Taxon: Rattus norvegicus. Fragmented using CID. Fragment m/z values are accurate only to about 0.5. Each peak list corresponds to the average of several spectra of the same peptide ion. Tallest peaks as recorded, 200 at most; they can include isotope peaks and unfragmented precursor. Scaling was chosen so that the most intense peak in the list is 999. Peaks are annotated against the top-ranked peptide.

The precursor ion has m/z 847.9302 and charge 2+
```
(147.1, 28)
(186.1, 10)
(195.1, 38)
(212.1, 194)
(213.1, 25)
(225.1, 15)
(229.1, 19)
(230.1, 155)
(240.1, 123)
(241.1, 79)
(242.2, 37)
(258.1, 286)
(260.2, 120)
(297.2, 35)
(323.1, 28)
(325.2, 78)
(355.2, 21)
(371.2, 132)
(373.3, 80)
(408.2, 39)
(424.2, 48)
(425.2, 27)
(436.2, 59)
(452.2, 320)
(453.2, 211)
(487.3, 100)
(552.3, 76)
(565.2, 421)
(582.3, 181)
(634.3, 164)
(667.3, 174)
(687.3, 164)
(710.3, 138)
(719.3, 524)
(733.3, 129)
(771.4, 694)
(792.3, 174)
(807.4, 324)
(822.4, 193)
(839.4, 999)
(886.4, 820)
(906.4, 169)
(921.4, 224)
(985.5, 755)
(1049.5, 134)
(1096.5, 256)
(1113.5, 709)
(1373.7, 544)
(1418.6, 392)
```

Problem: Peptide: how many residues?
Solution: 14 residues.

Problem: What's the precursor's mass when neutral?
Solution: Neutral mass = 2 × (m/z − 1.00728) = 1693.846 Da.

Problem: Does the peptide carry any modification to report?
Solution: Yes, this peptide has oxidation on M10.

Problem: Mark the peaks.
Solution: 147.1: y1, 260.2: y2, 373.3: y3, 487.3: y4, 634.3: y5, 771.4: y6, 886.4: y7, 985.5: y8, 1113.5: y9, 719.3: y12^2, 258.1: b2, 355.2: b3, 582.3: b5, 710.3: b6, 1096.5: y9-NH3, 240.1: b2-H2O, 452.2: b4-NH3, 565.2: b5-NH3, 792.3: b7-NH3, 906.4: b8-H2O, 1418.6: b12-NH3, 230.1: a2, 839.4: precursor-H2O^2

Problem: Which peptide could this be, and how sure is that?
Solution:
#1 QEPNLQVDHM[Oxidation]NLLK (0.99)